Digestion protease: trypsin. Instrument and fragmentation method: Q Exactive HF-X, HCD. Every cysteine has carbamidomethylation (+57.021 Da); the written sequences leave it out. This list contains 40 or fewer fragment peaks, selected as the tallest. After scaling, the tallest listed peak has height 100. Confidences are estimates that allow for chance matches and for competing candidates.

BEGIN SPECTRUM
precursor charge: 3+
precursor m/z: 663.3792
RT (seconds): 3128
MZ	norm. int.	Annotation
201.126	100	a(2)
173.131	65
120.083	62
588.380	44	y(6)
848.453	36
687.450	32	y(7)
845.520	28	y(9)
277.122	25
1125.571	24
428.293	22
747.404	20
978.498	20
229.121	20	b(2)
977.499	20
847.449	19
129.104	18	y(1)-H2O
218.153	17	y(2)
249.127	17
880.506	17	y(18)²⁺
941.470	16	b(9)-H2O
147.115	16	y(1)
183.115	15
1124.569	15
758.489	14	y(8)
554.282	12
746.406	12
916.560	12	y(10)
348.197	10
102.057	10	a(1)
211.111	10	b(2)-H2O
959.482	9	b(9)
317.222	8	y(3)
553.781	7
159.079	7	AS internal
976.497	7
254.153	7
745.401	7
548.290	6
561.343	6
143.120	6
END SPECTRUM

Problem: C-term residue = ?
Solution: Lysine, K.

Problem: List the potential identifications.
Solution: EVSGETKVELASAVGTLVAK
Confidence in the match: high
Not ruled out: none close